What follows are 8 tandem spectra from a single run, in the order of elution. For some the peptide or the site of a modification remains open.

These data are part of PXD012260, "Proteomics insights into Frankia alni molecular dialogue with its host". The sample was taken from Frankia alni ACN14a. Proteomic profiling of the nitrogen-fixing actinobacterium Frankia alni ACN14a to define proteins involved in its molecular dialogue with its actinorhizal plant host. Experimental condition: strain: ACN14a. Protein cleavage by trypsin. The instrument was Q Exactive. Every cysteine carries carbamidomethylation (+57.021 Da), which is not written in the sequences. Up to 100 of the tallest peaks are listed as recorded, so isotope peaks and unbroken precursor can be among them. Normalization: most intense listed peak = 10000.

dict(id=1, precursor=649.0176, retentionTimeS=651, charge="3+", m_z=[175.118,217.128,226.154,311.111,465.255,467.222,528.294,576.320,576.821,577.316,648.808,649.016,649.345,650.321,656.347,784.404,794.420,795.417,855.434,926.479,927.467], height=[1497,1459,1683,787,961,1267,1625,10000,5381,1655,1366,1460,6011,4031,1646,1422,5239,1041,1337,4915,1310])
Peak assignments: 175.12 = y1+ +R, 528.29 = y5+, 656.35 = y6+ +Q, 784.40 = y7+ +Q, 855.43 = y8+ +A, 926.48 = y9+ +A, 576.32 = y11++ +PK, 465.26 = b4+, 794.42 = b7+ +LTD, 649.02 = parent+++, 226.15 = PK internal, 467.22 = HLTD internal, 576.82 = y11++ isotope, 795.42 = b7+ isotope
Potential peptides:
  AKQHLTDPKAAQQANPAR - highly likely
Molecular formula: C82H137N29O26
Precursor error: +1.0 ppm
Organism: Frankia alni
Precursor neutral mass: 1944.031 Da

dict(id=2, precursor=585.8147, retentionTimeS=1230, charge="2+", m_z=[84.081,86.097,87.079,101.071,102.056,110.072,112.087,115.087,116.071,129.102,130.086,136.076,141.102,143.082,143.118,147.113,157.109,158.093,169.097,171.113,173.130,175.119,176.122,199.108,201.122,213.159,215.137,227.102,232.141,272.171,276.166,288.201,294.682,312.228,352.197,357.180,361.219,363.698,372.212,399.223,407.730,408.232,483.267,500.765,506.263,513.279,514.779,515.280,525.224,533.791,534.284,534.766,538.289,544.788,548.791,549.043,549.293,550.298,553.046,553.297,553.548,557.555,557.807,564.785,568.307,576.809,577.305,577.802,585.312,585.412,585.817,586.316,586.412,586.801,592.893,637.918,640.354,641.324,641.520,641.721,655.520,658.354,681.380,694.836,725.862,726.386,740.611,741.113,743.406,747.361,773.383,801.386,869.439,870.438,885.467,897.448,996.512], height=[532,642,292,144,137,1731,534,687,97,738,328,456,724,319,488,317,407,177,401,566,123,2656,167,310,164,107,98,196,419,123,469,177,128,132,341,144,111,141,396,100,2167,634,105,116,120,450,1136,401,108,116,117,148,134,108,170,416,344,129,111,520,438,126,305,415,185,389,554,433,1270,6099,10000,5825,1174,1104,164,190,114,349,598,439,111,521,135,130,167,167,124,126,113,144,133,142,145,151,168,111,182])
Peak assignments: none
Potential peptides: unidentified
Precursor neutral mass: 1169.615 Da

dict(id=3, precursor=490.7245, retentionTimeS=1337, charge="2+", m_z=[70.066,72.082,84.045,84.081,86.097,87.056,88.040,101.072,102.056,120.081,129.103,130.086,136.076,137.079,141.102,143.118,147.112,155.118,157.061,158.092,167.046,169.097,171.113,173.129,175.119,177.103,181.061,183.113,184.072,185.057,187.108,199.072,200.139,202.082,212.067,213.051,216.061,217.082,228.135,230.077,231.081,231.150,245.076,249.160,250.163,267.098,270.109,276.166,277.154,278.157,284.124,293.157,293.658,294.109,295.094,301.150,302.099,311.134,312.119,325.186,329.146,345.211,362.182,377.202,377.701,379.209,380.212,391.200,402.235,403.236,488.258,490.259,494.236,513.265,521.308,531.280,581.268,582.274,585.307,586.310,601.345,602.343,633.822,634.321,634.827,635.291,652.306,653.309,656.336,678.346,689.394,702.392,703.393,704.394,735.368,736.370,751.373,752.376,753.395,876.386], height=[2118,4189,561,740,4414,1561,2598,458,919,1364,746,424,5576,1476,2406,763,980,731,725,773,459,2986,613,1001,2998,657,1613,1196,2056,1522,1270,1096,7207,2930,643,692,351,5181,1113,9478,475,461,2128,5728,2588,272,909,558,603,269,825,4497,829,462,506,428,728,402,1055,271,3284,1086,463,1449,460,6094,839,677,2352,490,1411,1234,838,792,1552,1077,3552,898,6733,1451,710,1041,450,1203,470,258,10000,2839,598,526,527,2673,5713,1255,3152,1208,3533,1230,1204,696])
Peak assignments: 175.12 = y1+ +R, 379.21 = y3+ +GF, 494.24 = y4+ +D, 581.27 = y5+ +S, 652.31 = y6+ +A, 751.37 = y7+ +V, 230.08 = b2+ +ND, 329.15 = b3+ +V, 158.09 = y1-NH3+, 362.18 = y3-NH3+, 212.07 = b2-H2O+, 213.05 = b2-NH3+, 311.13 = b3-H2O+, 312.12 = b3-NH3+, 87.06 = a1+, 202.08 = a2+, 301.15 = a3+, 72.08 = V immonium, 88.04 = D immonium, 120.08 = F immonium, 231.08 = b2+ isotope, 380.21 = y3+ isotope, 582.27 = y5+ isotope, 653.31 = y6+ isotope, 752.38 = y7+ isotope
Potential peptides:
  NDVASDGFR - almost certain
Molecular formula: C40H61N13O16
Precursor error: -1.5 ppm
Organism: Frankia alni
Precursor neutral mass: 979.434 Da

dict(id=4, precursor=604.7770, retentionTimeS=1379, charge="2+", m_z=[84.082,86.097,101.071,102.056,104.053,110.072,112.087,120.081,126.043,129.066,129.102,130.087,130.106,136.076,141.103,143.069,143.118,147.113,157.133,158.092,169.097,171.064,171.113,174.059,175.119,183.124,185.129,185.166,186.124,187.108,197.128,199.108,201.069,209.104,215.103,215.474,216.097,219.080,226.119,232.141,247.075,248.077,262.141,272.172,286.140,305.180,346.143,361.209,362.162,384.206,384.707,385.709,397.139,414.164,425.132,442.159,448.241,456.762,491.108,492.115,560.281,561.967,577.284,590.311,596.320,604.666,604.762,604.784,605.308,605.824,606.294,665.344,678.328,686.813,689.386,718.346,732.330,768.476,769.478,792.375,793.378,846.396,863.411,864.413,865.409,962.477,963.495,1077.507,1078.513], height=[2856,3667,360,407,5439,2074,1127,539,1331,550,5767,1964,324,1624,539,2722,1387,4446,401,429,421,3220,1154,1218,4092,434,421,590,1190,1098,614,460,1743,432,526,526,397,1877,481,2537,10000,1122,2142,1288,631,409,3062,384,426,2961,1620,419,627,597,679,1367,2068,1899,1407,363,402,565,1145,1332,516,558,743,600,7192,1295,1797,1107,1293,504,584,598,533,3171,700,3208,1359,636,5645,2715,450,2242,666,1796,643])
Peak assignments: 147.11 = y1+ +K, 262.14 = y2+ +D, 361.21 = y3+ +V, 448.24 = y4+ +S, 577.28 = y5+ +E, 678.33 = y6+ +T, 792.38 = y7+ +N, 863.41 = y8+ +A, 962.48 = y9+ +V, 1077.51 = y10+ +D, 247.08 = b2+ +MD, 346.14 = b3+ +V, 129.10 = y1-H2O+, 130.09 = y1-NH3+, 219.08 = a2+, 143.12 = VA-CO internal, 169.10 = SV-H2O internal, 171.11 = VA internal, 187.11 = SV internal, 215.10 = DV internal, 216.10 = NT internal, 286.14 = DVA internal, 84.08 = K-NH3 immonium, 102.06 = E immonium, 104.05 = M immonium, 130.11 = y1-H2O+ isotope, 248.08 = b2+ isotope, 793.38 = y7+ isotope, 864.41 = y8+ isotope, 865.41 = y8+ 2nd isotope, 1078.51 = y10+ isotope
Potential peptides:
  MDVANTESVDK - almost certain
Molecular formula: C48H81N13O21S
Precursor error: +0.3 ppm
Organism: Frankia alni
Precursor neutral mass: 1207.539 Da

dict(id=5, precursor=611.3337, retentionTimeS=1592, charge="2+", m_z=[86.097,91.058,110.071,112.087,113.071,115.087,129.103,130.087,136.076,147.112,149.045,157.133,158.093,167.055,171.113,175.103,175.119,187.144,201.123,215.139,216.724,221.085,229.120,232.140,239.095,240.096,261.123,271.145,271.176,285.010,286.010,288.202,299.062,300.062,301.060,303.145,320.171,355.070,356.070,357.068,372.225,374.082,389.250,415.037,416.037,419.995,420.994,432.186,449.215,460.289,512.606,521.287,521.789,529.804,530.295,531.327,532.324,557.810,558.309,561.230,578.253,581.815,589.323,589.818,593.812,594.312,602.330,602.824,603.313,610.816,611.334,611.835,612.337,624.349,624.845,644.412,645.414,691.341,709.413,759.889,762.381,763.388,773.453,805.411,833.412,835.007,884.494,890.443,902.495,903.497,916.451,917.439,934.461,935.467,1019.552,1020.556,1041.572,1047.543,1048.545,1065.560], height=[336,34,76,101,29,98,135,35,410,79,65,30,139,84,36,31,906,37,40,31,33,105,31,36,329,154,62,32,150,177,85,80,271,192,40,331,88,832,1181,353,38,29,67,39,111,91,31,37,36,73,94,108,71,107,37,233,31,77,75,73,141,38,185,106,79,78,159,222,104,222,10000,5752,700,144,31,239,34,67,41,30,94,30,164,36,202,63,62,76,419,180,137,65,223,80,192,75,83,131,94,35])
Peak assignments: 175.12 = y1+ +R, 288.20 = y2+ +L, 389.25 = y3+ +T, 460.29 = y4+ +A, 531.33 = y5+ +A, 644.41 = y6+ +I, 773.45 = y7+ +E, 902.50 = y8+ +E, 529.80 = y9++ +R, 320.17 = b2+ +YR, 449.22 = b3+ +E, 578.25 = b4+ +E, 691.34 = b5+ +I, 762.38 = b6+ +A, 833.41 = b7+ +A, 934.46 = b8+ +T, 1047.54 = b9+ +L, 158.09 = y1-NH3+, 271.18 = y2-NH3+, 372.23 = y3-NH3+, 884.49 = y8-H2O+, 1041.57 = y9-NH3+, 521.29 = y9-NH3++, 303.15 = b2-NH3+, 432.19 = b3-NH3+, 561.23 = b4-NH3+, 916.45 = b8-H2O+, 917.44 = b8-NH3+, 1019.55 = a9+, 602.33 = parent-H2O++, 602.82 = parent-NH3++, 611.33 = parent++, 187.14 = TL-CO internal, 215.14 = TL internal, 86.10 = L/I immonium, 112.09 = R-NH3 immonium, 136.08 = Y immonium, 521.79 = y9-NH3++ isotope, 611.84 = parent++ isotope, 612.34 = parent++ 2nd isotope, 645.41 = y6+ isotope, 763.39 = b6+ isotope, 903.50 = y8+ isotope, 935.47 = b8+ isotope, 1020.56 = a9+ isotope, 1048.55 = b9+ isotope
Potential peptides:
  YREEIAATLR - almost certain
Molecular formula: C53H88N16O17
Precursor error: +1.2 ppm
Organism: Frankia alni
Precursor neutral mass: 1220.653 Da

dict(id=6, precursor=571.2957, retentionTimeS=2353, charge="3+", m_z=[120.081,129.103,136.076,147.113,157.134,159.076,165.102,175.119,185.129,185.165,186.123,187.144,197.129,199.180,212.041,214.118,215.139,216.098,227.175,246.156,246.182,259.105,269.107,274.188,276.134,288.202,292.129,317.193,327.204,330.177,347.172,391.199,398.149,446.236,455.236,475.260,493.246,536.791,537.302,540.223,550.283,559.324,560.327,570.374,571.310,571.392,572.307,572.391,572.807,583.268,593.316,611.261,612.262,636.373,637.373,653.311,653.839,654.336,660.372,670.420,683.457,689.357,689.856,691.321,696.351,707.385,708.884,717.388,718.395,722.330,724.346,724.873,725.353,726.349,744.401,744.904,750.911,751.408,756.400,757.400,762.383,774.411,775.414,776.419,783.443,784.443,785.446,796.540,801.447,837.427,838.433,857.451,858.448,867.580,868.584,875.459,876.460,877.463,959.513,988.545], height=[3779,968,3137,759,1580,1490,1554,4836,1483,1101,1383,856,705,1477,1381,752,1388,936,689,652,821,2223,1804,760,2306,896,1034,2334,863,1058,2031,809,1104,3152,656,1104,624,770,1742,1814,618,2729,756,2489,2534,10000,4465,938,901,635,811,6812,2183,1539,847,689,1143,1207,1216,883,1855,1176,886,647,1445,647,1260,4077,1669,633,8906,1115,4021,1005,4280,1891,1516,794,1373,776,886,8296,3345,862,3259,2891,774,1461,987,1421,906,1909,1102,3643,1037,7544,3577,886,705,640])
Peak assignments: 175.12 = y1+ +R, 246.16 = y2+ +A, 317.19 = y3+ +A, 446.24 = y4+ +E, 559.32 = y5+ +L, 660.37 = y6+ +T, 717.39 = y7+ +G, 774.41 = y8+ +G, 875.46 = y9+ +T, 988.55 = y10+ +I, 269.11 = b2+ +MH, 398.15 = b3+ +E, 540.22 = b5+ +AA, 611.26 = b6+ +A, 724.35 = b7+ +L, 837.43 = b8+ +I, 756.40 = y8-H2O+, 857.45 = y9-H2O+, 724.87 = b15-H2O++, 583.27 = a6+, 696.35 = a7+, 157.13 = AL-CO internal, 159.08 = TG internal, 185.13 = AL internal, 187.14 = IT-CO internal, 197.13 = IT-H2O internal, 199.18 = LI-CO internal, 214.12 = AAA internal, 215.14 = IT internal, 216.10 = TGG internal, 227.18 = LI internal, 327.20 = AAAL internal, 560.33 = y5+ isotope, 612.26 = b6+ isotope, 718.40 = y7+ isotope, 725.35 = b7+ isotope, 757.40 = y8-H2O+ isotope, 775.41 = y8+ isotope, 776.42 = y8+ 2nd isotope, 838.43 = b8+ isotope, 858.45 = y9-H2O+ isotope, 876.46 = y9+ isotope, 877.46 = y9+ 2nd isotope
Potential peptides:
  MHEAAALITGGTLEAAR - almost certain
Molecular formula: C72H122N22O24S
Precursor error: -4.1 ppm
Organism: Frankia alni
Precursor neutral mass: 1710.865 Da
Likely interfering peptide: GSNVFVYQVK (2+), giving 147.11 = y1+, 246.18 = y2+, 259.11 = b3+, 537.30 = y4+, 636.37 = y5+, 783.44 = y6+

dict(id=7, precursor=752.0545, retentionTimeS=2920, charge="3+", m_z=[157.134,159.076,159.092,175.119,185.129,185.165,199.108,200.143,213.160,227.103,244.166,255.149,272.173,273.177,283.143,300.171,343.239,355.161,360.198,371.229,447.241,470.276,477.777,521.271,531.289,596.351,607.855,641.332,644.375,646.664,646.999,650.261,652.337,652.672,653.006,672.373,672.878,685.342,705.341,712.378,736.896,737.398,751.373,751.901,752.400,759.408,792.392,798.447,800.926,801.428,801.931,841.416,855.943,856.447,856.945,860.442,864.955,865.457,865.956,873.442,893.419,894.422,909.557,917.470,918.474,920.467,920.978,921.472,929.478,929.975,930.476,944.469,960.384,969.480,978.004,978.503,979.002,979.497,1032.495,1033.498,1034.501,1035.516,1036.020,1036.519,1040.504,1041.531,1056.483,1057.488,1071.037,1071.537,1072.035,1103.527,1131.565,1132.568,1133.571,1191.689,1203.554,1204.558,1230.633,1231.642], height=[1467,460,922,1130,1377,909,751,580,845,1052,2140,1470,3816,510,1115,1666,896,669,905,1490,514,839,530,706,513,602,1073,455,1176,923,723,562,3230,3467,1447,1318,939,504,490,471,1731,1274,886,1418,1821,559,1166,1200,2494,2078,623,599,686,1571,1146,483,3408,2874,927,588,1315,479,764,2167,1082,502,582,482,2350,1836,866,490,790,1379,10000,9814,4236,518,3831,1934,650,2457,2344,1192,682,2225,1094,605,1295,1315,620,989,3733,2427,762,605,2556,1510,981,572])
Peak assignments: 175.12 = y1+ +R, 360.20 = y4+ +GGA, 798.45 = y8+, 477.78 = y9++ +R, 607.86 = y11++ +FL, 672.37 = y12++ +E, 736.90 = y13++ +E, 800.93 = y14++ +Q, 864.96 = y15++ +Q, 929.48 = y16++ +E, 978.00 = y17++ +P, 652.34 = y17+++, 1035.52 = y18++ +D, 1071.04 = y19++ +A, 185.13 = b2+ +IA, 855.94 = y15-H2O++, 856.45 = y15-NH3++, 920.47 = y16-H2O++, 969.48 = y17-NH3++, 157.13 = a2+, 355.16 = PEQ internal, 652.67 = y17+++ isotope, 653.01 = y17+++ 2nd isotope, 672.88 = y12++ isotope, 737.40 = y13++ isotope, 801.43 = y14++ isotope, 801.93 = y14++ 2nd isotope, 856.95 = y15-NH3++ isotope, 865.46 = y15++ isotope, 865.96 = y15++ 2nd isotope, 929.98 = y16++ isotope, 930.48 = y16++ 2nd isotope, 978.50 = y17++ isotope, 979.00 = y17++ 2nd isotope, 979.50 = y17++ 3rd isotope, 1036.02 = y18++ isotope, 1036.52 = y18++ 2nd isotope, 1071.54 = y19++ isotope, 1072.04 = y19++ 2nd isotope
Potential peptides:
  IADPEQQEEFLRPVIEGGAR - almost certain
Molecular formula: C98H156N28O33
Precursor error: +1.2 ppm
Organism: Frankia alni
Precursor neutral mass: 2253.142 Da

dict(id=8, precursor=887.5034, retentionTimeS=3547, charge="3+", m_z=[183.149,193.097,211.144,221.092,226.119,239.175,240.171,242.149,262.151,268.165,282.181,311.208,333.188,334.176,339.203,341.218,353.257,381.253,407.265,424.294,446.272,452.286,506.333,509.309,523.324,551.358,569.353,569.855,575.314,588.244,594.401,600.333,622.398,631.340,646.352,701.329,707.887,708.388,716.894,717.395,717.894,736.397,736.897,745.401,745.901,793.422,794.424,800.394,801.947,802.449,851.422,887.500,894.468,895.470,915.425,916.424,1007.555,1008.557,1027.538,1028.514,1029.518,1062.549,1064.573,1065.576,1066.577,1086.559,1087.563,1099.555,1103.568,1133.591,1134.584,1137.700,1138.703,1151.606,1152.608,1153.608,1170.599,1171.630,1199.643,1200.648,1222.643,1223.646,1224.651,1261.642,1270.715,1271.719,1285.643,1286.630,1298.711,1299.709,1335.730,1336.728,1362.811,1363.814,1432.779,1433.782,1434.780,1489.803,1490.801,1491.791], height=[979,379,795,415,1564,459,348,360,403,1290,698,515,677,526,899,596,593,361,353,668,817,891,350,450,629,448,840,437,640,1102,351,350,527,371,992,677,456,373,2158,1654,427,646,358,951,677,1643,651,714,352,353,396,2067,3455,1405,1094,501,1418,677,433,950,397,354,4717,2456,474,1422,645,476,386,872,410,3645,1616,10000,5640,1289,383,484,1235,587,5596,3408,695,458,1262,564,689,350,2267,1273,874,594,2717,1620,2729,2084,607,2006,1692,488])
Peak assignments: 407.27 = y7++, 1137.70 = y11+, 569.35 = y11++, 1362.81 = y13+ +PQ, 1086.56 = b10+, 1199.64 = b11+ +I, 600.33 = b11++, 1298.71 = b12+ +V, 801.95 = b15-H2O++, 1270.72 = a12+, 569.86 = y11++ isotope, 802.45 = b15-H2O++ isotope, 1087.56 = b10+ isotope, 1138.70 = y11+ isotope, 1200.65 = b11+ isotope, 1271.72 = a12+ isotope, 1299.71 = b12+ isotope, 1363.81 = y13+ isotope
Potential peptides:
  SAELFREPGVIVPQPGAVELLAVLR - highly likely
Molecular formula: C122H202N32O34
Precursor error: -6.7 ppm
Organism: Frankia alni
Precursor neutral mass: 2659.488 Da
Likely interfering peptide: VALGPLASGLTFAELASR (2+), giving 262.15 = y2+, 333.19 = y3+, 341.22 = b4+, 446.27 = y4+, 551.36 = b6+, 575.31 = y5+, 622.40 = b7+, 646.35 = y6+, 793.42 = y7+, 894.47 = y8+, 1007.56 = y9+, 1064.57 = y10+, 1151.61 = y11+, 1222.64 = y12+, 1335.73 = y13+, 1432.78 = y14+, 1489.80 = y15+